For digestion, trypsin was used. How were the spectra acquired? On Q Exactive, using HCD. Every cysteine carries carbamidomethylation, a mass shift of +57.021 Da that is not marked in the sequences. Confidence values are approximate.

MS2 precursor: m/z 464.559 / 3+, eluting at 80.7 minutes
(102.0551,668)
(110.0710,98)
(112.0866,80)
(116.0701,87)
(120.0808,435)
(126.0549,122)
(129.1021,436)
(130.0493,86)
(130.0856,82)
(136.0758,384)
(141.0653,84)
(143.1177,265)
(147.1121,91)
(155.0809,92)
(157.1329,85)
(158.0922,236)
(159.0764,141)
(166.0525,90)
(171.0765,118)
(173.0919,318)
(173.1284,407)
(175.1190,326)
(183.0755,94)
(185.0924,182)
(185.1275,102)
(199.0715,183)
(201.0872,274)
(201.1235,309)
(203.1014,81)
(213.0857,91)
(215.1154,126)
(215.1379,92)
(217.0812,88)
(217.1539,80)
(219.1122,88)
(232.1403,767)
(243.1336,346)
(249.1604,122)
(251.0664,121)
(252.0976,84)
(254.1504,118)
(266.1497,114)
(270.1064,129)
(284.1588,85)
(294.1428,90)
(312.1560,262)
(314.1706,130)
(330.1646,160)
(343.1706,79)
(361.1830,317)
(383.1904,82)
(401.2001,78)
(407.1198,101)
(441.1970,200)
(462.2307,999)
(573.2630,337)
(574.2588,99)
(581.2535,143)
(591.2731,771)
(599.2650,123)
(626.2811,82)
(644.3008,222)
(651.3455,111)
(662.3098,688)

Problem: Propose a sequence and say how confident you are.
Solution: Q(+0.98)SLEASLAETEGR
Confidence: 99%
Close rivals: -

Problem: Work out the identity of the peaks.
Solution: a1 = 102.0551, immonium R-NH3 = 112.0866, internal-AS-H2O = 141.0653, internal-LA-CO = 157.1329, y1-NH3 = 158.0922, internal-AS = 159.0764, internal-EA-CO = 173.0919, internal-SL-CO = 173.1284, y1 = 175.1190, internal-EA-H2O = 183.0755, internal-LA = 185.1275, b2-H2O = 199.0715, internal-EA = 201.0872, internal-SL = 201.1235, y2-NH3 = 215.1154, internal-LE-CO = 215.1379, b2 = 217.0812, y2 = 232.1403, internal-LE = 243.1336, b3-H2O = 312.1560, internal-LEA = 314.1706, b3 = 330.1646, y3-H2O = 343.1706, y3 = 361.1830, internal-SLEA = 401.2001, b4-H2O = 441.1970, y4 = 462.2307, y5-H2O = 573.2630, y5 = 591.2731, b6-H2O = 599.2650, y6-H2O = 644.3008, y6 = 662.3098

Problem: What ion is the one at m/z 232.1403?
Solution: m/z 232.1403 is labelled y2, which refers to the last 2 residues (GR), charge 1+.

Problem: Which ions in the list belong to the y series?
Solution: y1, y2, y3, y4, y5 and y6.

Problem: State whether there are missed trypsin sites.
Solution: Missed cleavages: none.